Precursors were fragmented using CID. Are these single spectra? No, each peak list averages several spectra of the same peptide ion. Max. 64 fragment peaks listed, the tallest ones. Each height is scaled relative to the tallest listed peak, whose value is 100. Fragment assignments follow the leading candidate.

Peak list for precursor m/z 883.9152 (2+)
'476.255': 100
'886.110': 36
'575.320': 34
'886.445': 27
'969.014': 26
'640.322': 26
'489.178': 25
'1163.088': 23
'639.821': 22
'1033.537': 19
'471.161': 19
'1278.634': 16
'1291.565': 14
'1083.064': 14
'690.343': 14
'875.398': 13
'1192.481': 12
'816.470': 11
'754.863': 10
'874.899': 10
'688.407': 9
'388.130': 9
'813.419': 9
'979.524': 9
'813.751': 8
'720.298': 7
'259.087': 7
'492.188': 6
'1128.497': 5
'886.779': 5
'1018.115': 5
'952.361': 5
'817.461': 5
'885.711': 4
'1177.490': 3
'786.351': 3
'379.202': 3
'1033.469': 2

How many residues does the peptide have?
Peptide length = 15 residues.

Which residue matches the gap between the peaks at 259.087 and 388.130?
Observed difference: 129.043. Matching residue: glutamate (E). Residue mass: 129.043.

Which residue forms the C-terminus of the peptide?
Arginine [R].

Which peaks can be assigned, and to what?
259.09 [b2], 379.20 [y3], 388.13 [b3], 471.16 [b4-H2O], 476.26 [y4], 489.18 [b4], 575.32 [y5], 639.82 [y11^2+], 640.32 [y11^2+ 13C], 688.41 [y6], 690.34 [y12^2+], 754.86 [y13^2+], 816.47 [y7], 817.46 [y7 13C], 874.90 [precursor-H2O^2+], 875.40 [precursor-NH3^2+], 979.52 [y8], 1192.48 [b10], 1278.63 [y11], 1291.57 [b11]

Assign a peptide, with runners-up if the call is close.
EEETPSDYQIVPGFR
Reliability: 0.99
Alternative assignments: none

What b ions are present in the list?
b2, b3, b4, b10 and b11.

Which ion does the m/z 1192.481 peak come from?
The ion observed at m/z 1192.481 is b10. It represents the first 10 residues (EEETPSDYQI), charge 1+.

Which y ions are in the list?
y3, y4, y5, y6, y7, y8, y11, y12 and y13.

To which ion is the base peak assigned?
For m/z 476.255, the assignment is y4: the last 4 residues (PGFR), charge 1+.